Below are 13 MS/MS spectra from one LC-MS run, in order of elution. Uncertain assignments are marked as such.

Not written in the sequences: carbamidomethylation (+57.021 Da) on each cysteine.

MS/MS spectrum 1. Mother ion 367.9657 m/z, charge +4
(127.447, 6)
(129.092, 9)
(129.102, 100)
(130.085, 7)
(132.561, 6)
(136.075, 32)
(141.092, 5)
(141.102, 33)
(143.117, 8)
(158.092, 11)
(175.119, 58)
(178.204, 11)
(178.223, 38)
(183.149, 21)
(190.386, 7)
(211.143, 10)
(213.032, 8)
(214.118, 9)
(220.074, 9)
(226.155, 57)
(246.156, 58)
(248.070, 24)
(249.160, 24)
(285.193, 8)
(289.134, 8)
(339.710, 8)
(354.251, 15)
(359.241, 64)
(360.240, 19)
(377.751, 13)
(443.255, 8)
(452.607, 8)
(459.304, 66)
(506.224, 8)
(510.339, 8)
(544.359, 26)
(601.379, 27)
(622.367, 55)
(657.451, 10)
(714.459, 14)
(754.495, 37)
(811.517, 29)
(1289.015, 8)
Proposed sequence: SCK[+114.0429]PKPIGKLAR
How sure: 55%
Other possibilities: SCKPK[+114.0429]PIGKLAR (40%)
Too few site-determining ions to place the modification firmly.
From protein: C-1-tetrahydrofolate synthase, cytoplasmic (MTHFD1, P11586)
Position in protein: 325-336
Precursor neutral mass: 1467.834 Da
Labelled peaks, taking the likeliest candidate: 175.119 [y1], 246.156 [y2], 359.241 [y3], 544.359 [y5], 657.451 [y6], 754.495 [y7], 377.751 [y7 2+], 248.070 [b2], 158.092 [y1-NH3], 220.074 [a2]

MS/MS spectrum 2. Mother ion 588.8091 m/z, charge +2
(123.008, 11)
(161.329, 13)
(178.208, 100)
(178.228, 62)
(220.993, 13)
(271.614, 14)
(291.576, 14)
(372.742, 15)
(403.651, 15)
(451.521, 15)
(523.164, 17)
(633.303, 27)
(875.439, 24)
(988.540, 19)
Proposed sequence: TSLK[+114.0429]DEELK
How sure: 90%
Mods: a diglycine remnant of ubiquitin on K4
Theoretical neutral mass: 1175.6034 Da
From protein: Protein unc-13 homolog B (UNC13B, O14795)
Position in protein: 449-457
Precursor neutral mass: 1175.604 Da
Stretches of unproven order: T1-S2, D5-K9
Labelled peaks: 633.303 [y5], 875.439 [y6], 988.540 [y7]

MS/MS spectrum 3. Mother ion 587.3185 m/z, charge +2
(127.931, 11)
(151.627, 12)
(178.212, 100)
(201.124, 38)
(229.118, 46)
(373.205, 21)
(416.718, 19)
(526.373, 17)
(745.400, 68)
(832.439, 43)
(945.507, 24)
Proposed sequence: VELSPMQK[+114.0429]K
How sure: 65%
Other possibilities: VELSPMQKK[+114.0429] (20%)
Too few site-determining ions to place the modification firmly.
Precursor neutral mass: 1172.622 Da
Labelled peaks, taking the likeliest candidate: 745.400 [y5], 373.205 [y5 2+], 832.439 [y6], 416.718 [y6 2+], 945.507 [y7], 229.118 [b2], 201.124 [a2]

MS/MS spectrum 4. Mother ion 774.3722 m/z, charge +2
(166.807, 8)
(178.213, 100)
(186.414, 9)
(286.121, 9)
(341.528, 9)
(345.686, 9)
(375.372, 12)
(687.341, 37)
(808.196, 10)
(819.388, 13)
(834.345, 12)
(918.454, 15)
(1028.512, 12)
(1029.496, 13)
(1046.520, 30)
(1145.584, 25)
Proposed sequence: SSPMVQVDEK[+114.0429]GEK
How sure: 75%
Other possibilities: SSPMVQVDEKGEK[+114.0429] (10%)
Too few site-determining ions to place the modification firmly.
From protein: La-related protein 4 (LARP4, Q71RC2)
Position in protein: 179-191
Precursor neutral mass: 1546.730 Da
Labelled peaks, taking the likeliest candidate: 819.388 [y6], 918.454 [y7], 1046.520 [y8], 1145.584 [y9], 687.341 [y11 2+], 1028.512 [y8-H2O], 1029.496 [y8-NH3]

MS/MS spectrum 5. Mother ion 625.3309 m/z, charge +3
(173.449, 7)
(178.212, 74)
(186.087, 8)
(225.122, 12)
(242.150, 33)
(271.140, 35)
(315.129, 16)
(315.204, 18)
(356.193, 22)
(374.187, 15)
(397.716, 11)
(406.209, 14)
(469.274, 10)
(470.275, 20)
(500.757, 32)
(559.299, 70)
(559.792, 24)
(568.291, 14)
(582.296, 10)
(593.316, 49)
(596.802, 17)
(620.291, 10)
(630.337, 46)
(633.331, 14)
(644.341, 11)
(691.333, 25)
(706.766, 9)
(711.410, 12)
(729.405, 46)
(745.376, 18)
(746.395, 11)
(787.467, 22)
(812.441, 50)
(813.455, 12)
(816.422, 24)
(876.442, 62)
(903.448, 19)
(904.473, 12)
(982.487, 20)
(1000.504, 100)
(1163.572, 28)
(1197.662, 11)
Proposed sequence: LQNIK[+114.0429]YPSATNNTPAK
How sure: 99%
Mods: a diglycine remnant of ubiquitin on K5
Theoretical neutral mass: 1872.9694 Da
From protein: Gem-associated protein 5 (GEMIN5, Q8TEQ6)
Position in protein: 1183-1198
Precursor neutral mass: 1872.971 Da
Stretches of unproven order: L1-Q2, N11-T13, P14-K16
Labelled peaks: 315.204 [y3], 644.341 [y6], 745.376 [y7], 816.422 [y8], 903.448 [y9], 1000.504 [y10], 500.757 [y10 2+], 1163.572 [y11], 582.296 [y11 2+], 242.150 [b2], 356.193 [b3], 469.274 [b4], 711.410 [b5], 982.487 [y10-H2O], 225.122 [b2-NH3], 470.275 [internal NIK[+114.0429]]

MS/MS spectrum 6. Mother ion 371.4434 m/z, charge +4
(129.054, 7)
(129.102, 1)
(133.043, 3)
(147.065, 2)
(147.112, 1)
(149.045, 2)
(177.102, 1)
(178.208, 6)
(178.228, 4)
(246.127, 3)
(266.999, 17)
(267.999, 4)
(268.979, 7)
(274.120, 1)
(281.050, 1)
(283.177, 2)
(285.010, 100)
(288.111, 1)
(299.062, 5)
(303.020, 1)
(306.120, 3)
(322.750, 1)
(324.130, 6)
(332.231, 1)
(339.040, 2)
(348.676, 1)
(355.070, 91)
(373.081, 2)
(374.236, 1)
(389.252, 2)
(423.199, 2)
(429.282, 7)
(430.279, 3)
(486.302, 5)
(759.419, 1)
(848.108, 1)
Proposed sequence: GEHVPGFCLPK[+114.0429]K
How sure: 90%
Mods: a diglycine remnant of ubiquitin on K11
Theoretical neutral mass: 1481.7449 Da
From protein: Stalled ribosome sensor GCN1 (GCN1, Q92616)
Position in protein: 2248-2259
Precursor neutral mass: 1481.744 Da
Stretches of unproven order: G1-H3, P5-F7, C8-L9
Labelled peaks: 147.112 [y1], 389.252 [y2], 486.302 [y3], 759.419 [y5], 324.130 [b3], 423.199 [b4], 129.102 [y1-H2O], 306.120 [b3-H2O], 133.043 [immonium C(cam)]

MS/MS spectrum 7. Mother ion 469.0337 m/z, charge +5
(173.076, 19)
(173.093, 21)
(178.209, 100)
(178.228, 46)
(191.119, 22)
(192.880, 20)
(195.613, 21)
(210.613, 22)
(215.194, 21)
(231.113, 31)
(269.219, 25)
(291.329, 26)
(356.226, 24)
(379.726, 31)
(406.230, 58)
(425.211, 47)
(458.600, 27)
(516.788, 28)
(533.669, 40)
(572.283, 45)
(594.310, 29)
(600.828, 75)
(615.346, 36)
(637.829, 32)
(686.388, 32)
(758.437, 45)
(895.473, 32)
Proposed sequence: GSEFMFEK[+114.0429]APAHHPAAISTAK
How sure: 90%
Mods: a diglycine remnant of ubiquitin on K8
Theoretical neutral mass: 2340.1321 Da
From protein: RRP12-like protein (RRP12, Q5JTH9)
Position in protein: 266-286
Precursor neutral mass: 2340.132 Da
Stretches of unproven order: G1-M5, F6-A9, P10-A11, P14-I17, S18-K21
Labelled peaks: 406.230 [y4], 758.437 [y8], 379.726 [y8 2+], 516.788 [y10 2+], 600.828 [y12 2+], 895.473 [y16 2+]

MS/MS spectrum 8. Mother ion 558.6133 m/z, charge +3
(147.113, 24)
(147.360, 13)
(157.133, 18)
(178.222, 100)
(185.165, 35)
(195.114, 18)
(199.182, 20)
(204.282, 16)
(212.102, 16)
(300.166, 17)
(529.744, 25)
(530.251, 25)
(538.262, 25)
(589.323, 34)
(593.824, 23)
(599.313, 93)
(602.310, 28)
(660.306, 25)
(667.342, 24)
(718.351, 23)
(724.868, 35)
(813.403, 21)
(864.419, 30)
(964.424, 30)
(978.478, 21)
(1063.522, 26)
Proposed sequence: K[+114.0429]GEGLPNFDNNNIK
How sure: 90%
Mods: a diglycine remnant of ubiquitin on K1
Theoretical neutral mass: 1672.8169 Da
From protein: DnaJ homolog subfamily B member 11 (DNAJB11, Q9UBS4)
Position in protein: 302-315
Precursor neutral mass: 1672.818 Da
Stretches of unproven order: K1-G2, E3-L5, P6-N7, F8-I13
Labelled peaks: 147.113 [y1], 864.419 [y7], 538.262 [y9 2+], 300.166 [b2], 599.313 [b5], 529.744 [y9-NH3 2+], 530.251 [y9-NH3 2+ M+1]

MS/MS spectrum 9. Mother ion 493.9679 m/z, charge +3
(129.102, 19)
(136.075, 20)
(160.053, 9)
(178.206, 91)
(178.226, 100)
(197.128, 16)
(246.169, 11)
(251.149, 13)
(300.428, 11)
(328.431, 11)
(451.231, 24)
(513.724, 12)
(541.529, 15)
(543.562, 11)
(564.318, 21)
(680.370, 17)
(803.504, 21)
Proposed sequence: HLEAILTK[+114.0429]ISLK
How sure: 85%
Mods: a diglycine remnant of ubiquitin on K8
Theoretical neutral mass: 1478.8821 Da
From protein: HEAT repeat-containing protein 1 (HEATR1, Q9H583)
Position in protein: 378-389
Precursor neutral mass: 1478.882 Da
Stretches of unproven order: H1-L2, E3-A4, T7-K12
Labelled peaks: 803.504 [y6], 251.149 [b2], 451.231 [b4], 564.318 [b5], 129.102 [y1-H2O]

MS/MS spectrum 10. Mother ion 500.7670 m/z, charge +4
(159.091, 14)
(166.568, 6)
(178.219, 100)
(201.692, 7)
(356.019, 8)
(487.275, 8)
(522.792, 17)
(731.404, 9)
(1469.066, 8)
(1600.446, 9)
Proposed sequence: PSETLWEIAK[+114.0429]AEVEKR
How sure: 60%
Precursor neutral mass: 1999.039 Da
Labelled peaks: 731.404 [y6], 487.275 [y7 2+], 522.792 [y8 2+], 159.091 [immonium W]

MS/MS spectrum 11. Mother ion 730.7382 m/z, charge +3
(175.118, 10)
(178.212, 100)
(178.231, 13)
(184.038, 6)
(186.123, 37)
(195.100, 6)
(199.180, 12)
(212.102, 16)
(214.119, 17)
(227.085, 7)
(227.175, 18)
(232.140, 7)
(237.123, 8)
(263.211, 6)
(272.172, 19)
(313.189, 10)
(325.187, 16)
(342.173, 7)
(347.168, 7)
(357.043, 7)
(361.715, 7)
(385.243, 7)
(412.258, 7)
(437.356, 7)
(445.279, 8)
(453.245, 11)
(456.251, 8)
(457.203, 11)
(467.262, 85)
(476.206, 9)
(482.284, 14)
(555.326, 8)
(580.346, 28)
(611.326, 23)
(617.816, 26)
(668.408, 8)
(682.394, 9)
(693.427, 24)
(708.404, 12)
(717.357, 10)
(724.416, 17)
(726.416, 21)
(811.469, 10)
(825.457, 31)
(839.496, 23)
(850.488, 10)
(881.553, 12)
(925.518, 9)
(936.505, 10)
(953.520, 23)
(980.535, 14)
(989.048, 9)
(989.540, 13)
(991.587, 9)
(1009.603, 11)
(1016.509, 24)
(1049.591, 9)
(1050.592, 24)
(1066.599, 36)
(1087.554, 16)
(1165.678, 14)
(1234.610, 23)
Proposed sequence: NVQDIK[+114.0429]NVVLQTLEGHLR
How sure: 99%
Mods: a diglycine remnant of ubiquitin on K6
Theoretical neutral mass: 2189.1917 Da
From protein: Flotillin-2 (FLOT2, Q14254)
Position in protein: 95-112
Precursor neutral mass: 2189.193 Da
Stretches of unproven order: N1-V2, I5-V8, G15-L17
Labelled peaks: 175.118 [y1], 482.284 [y4], 611.326 [y5], 724.416 [y6], 825.457 [y7], 953.520 [y8], 1066.599 [y9], 1165.678 [y10], 989.048 [y16 2+], 214.119 [b2], 342.173 [b3], 457.203 [b4], 980.535 [y16-NH3 2+], 186.123 [a2], 313.189 [internal NVV], 555.326 [internal K[+114.0429]NVV]

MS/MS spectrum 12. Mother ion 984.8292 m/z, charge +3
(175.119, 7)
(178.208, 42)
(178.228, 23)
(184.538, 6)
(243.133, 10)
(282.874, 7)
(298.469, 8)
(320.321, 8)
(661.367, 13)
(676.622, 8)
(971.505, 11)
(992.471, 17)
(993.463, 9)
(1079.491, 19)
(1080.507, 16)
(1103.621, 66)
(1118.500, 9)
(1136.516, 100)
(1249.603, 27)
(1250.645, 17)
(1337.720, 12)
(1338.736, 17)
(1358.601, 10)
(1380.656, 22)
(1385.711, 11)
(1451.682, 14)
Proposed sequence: ELALNTAQFAK[+114.0429]SLAMLGSSEDNTALSR
How sure: 90%
Mods: a diglycine remnant of ubiquitin on K11
Theoretical neutral mass: 2951.4658 Da
From protein: Sorting nexin-1 (SNX1, Q13596)
Position in protein: 339-365
Precursor neutral mass: 2951.466 Da
Stretches of unproven order: E1-L2, A3-L13, S19-D21, N22-S26
Labelled peaks: 175.119 [y1], 661.367 [y6], 992.471 [y9], 1079.491 [y10], 1136.516 [y11], 1249.603 [y12], 1380.656 [y13], 1451.682 [y14], 243.133 [b2], 1118.500 [y11-H2O]

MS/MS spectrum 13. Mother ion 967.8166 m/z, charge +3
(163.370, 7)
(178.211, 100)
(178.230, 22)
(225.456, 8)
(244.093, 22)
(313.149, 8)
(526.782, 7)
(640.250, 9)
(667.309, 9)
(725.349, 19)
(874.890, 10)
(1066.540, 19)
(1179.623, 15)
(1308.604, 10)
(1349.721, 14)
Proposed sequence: SAEGAPQK[+114.0429]EVYFMGLIDILTQYDAK
How sure: 60%
Precursor neutral mass: 2900.428 Da
Labelled peaks: 725.349 [y6], 1066.540 [y9], 1179.623 [y10], 1349.721 [y12]

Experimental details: Species sampled: Homo sapiens. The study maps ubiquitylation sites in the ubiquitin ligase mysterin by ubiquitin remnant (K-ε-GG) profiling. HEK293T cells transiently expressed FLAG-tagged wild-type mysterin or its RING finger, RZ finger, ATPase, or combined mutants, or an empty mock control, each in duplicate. Recorded for this sample: strain: HEK293T; material: cells; genotype: mysterin RING finger mutant (H4014N) overexpression; extract: K-ε-GG ubiquitin remnant peptide enrichment. Proteolysis: trypsin. Acquired on Orbitrap Fusion Lumos with HCD.